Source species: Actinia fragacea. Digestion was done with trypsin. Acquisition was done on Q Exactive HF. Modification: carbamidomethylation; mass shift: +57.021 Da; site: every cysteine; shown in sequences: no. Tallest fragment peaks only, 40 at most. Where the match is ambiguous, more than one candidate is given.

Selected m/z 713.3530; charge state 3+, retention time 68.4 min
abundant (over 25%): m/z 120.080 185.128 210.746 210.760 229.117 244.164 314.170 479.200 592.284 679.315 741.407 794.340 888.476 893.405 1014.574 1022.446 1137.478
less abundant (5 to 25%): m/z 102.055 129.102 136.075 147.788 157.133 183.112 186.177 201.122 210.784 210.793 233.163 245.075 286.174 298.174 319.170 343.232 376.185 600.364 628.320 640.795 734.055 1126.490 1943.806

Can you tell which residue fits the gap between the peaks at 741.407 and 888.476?
Difference 147.069, in line with phenylalanine (F) (residue mass 147.068).

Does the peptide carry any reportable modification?
None.

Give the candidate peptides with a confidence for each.
DSKPSIIFIDEVDSLCGSR (confidence 0.99)

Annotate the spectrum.
- 319.170: y3 +GSR
- 479.200: y4 +C
- 592.284: y5 +L
- 679.315: y6 +S
- 794.340: y7 +D
- 893.405: y8 +V
- 1022.446: y9 +E
- 1137.478: y10 +D
- 628.320: b6
- 741.407: b7 +I
- 888.476: b8 +F
- 183.112: SI-H2O internal
- 201.122: SI internal
- 229.117: ID internal
- 245.075: DE internal
- 298.174: PSI internal
- 376.185: FID internal
- 102.055: immonium E
- 120.080: immonium F